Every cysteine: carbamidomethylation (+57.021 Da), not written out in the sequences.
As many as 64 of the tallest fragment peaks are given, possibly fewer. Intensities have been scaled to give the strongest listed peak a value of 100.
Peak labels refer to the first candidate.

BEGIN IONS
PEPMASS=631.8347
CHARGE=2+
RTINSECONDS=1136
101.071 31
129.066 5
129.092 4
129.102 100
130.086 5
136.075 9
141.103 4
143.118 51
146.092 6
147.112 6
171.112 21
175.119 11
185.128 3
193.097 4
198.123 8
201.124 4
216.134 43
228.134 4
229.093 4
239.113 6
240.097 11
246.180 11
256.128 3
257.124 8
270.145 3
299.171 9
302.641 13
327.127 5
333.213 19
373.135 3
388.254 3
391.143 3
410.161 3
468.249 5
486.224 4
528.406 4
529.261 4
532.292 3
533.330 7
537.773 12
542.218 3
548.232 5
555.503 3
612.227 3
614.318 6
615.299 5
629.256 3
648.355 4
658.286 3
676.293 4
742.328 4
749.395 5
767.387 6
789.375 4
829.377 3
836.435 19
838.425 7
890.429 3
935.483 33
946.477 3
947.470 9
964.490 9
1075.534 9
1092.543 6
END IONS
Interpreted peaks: y2 (246.180) | y3 (333.213) | y5 (533.330) | y6 (648.355) | y7 (749.395) | y8 (836.435) | y9 (964.490) | y10 (1092.543) | b2 (171.112) | b3 (299.171) | y9-H2O (946.477) | y9-NH3 (947.470) | y10-NH3 (1075.534) | y10-H2O²⁺ (537.773) | a2 (143.118) | int. STDS (391.143) | Imm-Q (101.071)
Leading candidate: AVQQSTDSISKV
Reliability: 99%
PTMs: none; Theoretical neutral mass: 1261.6514 Da; Mass error: +2.7 ppm; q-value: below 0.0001; Measured neutral mass: 1261.655 Da
Likely co-fragmented peptide: LSKPATYDQIK, charge 2, m/z 632.35; its peaks: y1 (147.112) | b2 (201.124) | y3 (388.254) | y6 (767.387) | y7 (838.425) | y8 (935.483)

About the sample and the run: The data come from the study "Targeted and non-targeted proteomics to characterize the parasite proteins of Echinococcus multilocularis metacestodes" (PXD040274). Taxon: Echinococcus multilocularis. Proteolysis: trypsin. Fragmentation was carried out by HCD.